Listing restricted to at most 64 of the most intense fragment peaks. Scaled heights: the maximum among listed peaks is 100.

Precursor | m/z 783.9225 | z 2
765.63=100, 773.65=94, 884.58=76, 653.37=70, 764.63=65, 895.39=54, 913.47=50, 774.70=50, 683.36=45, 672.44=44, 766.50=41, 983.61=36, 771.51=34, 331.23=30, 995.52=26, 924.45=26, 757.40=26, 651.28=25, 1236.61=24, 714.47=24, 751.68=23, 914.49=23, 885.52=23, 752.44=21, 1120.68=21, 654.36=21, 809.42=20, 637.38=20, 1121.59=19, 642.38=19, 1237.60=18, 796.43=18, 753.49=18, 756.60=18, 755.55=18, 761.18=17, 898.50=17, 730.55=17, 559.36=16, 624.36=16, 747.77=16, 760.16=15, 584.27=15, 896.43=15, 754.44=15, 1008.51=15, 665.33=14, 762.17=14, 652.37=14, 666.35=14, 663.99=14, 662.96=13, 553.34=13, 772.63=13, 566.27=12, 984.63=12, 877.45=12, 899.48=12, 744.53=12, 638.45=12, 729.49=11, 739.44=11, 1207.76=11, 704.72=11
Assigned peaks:
* 331.23 = y3
* 559.36 = y5
* 672.44 = y6
* 771.51 = y7
* 884.58 = y8
* 983.61 = y9
* 1120.68 = y10
* 1207.76 = y11
* 755.55 = y14^2
* 584.27 = b6
* 683.36 = b7
* 796.43 = b8
* 895.39 = b9
* 1008.51 = b10
* 1236.61 = b12
* 566.27 = b6-18
* 665.33 = b7-18
* 877.45 = b9-18
* 772.63 = y7 13C
* 885.52 = y8 13C
* 896.43 = b9 13C
* 984.63 = y9 13C
* 1237.60 = b12 13C
Rank 1: GTNSSHVLVLIDGVR, probability 90%
PTMs: none; Chemical formula: C67H115N21O22; Monoisotopic mass: 1565.8526 Da; Precursor mass error: -14.1 ppm; Bonds covered: 9 of 14; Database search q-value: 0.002; Neutral mass: 1565.830 Da; Order taken from the database: T2-S4, I11-D12, G13-R15

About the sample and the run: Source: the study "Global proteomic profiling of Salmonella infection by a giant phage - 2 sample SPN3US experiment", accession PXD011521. Protein cleavage by trypsin. Data were collected on LTQ Orbitrap Velos. MS2 resolution: low (0.5 m/z tolerance).